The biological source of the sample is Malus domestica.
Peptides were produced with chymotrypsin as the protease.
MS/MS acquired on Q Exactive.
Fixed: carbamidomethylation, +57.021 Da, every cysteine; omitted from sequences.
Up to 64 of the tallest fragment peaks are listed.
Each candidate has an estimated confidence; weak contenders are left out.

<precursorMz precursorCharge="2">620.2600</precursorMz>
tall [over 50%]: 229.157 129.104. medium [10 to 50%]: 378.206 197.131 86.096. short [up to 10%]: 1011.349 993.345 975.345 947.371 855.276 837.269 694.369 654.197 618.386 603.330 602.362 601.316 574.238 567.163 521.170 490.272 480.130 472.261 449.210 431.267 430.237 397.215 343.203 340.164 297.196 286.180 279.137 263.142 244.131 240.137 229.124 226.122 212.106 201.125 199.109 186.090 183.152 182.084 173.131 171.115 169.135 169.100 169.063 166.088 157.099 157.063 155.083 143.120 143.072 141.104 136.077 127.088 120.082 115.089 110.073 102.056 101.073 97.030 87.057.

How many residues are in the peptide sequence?
13 residues in total.

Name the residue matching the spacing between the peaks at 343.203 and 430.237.
Subtraction gives 87.034, which matches the residue mass of serine (S) (87.032).

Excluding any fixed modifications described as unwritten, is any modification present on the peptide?
Yes. Modification list: oxidation on M6.

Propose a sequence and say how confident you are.
GVSSCM[Oxidation]GDSGGPL
Confidence: 99%
Other contenders: none close

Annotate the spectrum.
{"y2": 229.16, "a2": 129.10, "L/I immonium": 86.10, "b11": 1011.35, "b2": 157.10, "y3": 286.18, "internal GP": 155.08, "b11-H2O": 993.35, "b3": 244.13, "internal GP-CO": 127.09, "internal CM[Oxidation]GD": 480.13, "b3-H2O": 226.12, "internal GGP": 212.11, "y4": 343.20, "y5": 430.24, "b6-CH4SO": 574.24}

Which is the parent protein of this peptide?
Chymotrypsinogen B (P00767, Bos taurus), residues 187 to 199; it is shared, with other genes numbering 1.

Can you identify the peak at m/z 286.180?
You are looking at y3 at m/z 286.180, which corresponds to the last 3 residues (GPL), charge 1+.